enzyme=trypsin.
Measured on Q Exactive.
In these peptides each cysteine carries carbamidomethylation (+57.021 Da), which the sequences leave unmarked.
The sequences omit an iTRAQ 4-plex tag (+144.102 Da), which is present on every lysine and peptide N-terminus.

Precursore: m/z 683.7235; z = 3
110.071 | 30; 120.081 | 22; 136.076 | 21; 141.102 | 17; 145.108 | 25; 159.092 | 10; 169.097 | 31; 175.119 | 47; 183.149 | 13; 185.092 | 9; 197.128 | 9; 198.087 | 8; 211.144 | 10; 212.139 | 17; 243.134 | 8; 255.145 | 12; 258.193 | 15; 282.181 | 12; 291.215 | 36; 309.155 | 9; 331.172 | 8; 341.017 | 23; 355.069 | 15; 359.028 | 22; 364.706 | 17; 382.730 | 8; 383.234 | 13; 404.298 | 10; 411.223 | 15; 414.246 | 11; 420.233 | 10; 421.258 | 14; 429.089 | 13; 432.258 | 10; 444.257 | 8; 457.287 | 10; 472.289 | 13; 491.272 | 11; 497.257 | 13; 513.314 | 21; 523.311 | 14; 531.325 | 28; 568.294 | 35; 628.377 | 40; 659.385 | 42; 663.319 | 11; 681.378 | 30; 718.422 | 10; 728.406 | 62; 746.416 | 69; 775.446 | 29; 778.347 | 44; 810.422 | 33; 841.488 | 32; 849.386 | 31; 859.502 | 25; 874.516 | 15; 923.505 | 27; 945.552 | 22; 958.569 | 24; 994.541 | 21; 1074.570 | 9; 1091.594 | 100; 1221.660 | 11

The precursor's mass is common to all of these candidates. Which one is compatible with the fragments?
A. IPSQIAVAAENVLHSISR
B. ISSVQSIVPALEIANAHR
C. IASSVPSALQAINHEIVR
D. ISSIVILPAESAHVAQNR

B, i.e. ISSVQSIVPALEIANAHR.

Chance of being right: 99%
Ion assignments:
110.071,immonium H
141.102,int PA-CO
145.108,whole tag
169.097,int PA
175.119,y1
197.128,int VP
243.134,int LE
258.193,b1
282.181,int PAL
411.223,int PALE
414.246,b3-H2O
432.258,b3
497.257,y4
513.314,b4-H2O
531.325,b4
568.294,y5
659.385,b5
681.378,y6
718.422,a6
728.406,b6-H2O
746.416,b6
810.422,y7
841.488,b7-H2O
859.502,b7
923.505,y8
958.569,b8
994.541,y9
1074.570,y10-NH3
1091.594,y10